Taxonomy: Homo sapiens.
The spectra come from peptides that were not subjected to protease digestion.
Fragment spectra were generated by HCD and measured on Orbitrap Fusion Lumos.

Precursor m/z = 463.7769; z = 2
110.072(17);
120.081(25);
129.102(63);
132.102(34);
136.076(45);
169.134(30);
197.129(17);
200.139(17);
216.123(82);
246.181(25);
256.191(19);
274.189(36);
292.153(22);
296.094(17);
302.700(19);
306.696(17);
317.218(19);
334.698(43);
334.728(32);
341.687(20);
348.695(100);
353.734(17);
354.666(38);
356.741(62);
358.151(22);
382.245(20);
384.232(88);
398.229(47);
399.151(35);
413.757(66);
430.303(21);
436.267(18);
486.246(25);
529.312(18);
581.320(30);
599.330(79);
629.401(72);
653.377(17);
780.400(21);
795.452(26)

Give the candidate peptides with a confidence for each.
YGHKLPVI, 0.99

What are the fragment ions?
ion	m/z
H immonium	110.07
y1	132.10
Y immonium	136.08
b6^2	348.70
y6^2	353.73
b3	358.15
y7^2	382.25
b7^2	398.23
internal GHKL	436.27
b4	486.25
b5-H2O	581.32
b5	599.33
b7	795.45

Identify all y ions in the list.
y1, y6 and y7.